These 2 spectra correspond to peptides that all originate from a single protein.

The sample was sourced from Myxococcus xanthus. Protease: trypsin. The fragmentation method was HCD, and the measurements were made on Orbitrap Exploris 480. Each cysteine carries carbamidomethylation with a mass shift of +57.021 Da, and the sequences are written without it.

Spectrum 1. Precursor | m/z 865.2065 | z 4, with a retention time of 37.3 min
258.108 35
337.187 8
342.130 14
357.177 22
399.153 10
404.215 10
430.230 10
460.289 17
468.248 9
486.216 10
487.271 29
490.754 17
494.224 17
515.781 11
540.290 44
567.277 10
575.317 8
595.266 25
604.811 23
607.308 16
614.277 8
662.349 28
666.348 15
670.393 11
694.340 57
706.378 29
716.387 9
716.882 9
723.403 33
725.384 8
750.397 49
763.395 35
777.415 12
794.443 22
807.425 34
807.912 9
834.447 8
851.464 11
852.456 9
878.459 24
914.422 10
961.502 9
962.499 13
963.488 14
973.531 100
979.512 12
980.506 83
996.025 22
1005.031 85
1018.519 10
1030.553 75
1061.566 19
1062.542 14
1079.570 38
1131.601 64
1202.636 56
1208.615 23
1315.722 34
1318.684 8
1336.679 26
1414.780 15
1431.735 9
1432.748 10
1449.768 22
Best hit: QPGVELVAGEVEQLPEDGPVVIATGPLTSDALTR 99%
Fragment annotation:
mz,ion
258.108,int. EQ
342.130,int. PED
357.177,int. VEQ
399.153,int. PEDG
430.230,y8-NH3++
460.289,y4
468.248,int. EQLP
487.271,y9++
494.224,b5-NH3
515.781,y10++
575.317,y5
607.308,b6-NH3
662.349,y6
706.378,b7-NH3
723.403,b7
763.395,y7
777.415,b8-NH3
794.443,b8
851.464,b9
962.499,b10-H2O
963.488,b10-NH3
973.531,y9
980.506,b10
996.025,y20-H2O++
1005.031,y20++
1030.553,y10
1061.566,y21++
1062.542,b11-NH3
1079.570,b11
1131.601,y11
1202.636,y12
1208.615,b12
1315.722,y13
1336.679,b13
1414.780,y14
1431.735,b14-H2O
1432.748,b14-NH3
1449.768,b14

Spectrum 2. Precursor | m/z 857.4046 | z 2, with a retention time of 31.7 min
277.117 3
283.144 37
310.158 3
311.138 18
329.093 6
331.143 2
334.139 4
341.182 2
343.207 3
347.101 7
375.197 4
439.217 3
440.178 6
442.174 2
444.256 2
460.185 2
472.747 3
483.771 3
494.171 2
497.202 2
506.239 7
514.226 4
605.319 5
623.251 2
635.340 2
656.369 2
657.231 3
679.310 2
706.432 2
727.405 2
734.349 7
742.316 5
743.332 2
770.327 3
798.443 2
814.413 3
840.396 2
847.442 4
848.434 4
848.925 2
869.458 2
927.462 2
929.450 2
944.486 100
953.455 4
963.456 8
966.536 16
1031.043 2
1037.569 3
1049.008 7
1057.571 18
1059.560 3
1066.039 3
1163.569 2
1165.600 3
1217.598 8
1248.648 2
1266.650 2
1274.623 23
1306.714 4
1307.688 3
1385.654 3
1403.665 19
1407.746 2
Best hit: YFEGCLPIEVMAER 99%
Fragment annotation:
mz,ion
277.117,int. FE
283.144,a2
311.138,b2
329.093,int. EGC-H2O
331.143,int. GCL
334.139,int. FEG
347.101,int. EGC
375.197,y3
440.178,b3
460.185,int. EGCL
472.747,y8++
494.171,int. FEGC
497.202,b4
506.239,y4
657.231,b5
734.349,y6
770.327,b6
847.442,y7
927.462,y8-NH3
944.486,y8
1057.571,y9
1217.598,y10
1274.623,y11
1385.654,y12-H2O
1403.665,y12

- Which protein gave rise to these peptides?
  Methylenetetrahydrofolate--tRNA-(uracil-5-)-methyltransferase TrmFO (trmFO, Q9S449).

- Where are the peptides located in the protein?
  QPGVELVAGEVEQLPEDGPVVIATGPLTSDALTR (115-148), YFEGCLPIEVMAER (225-238).

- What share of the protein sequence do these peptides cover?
  covered=48; length=457 residues; coverage=11%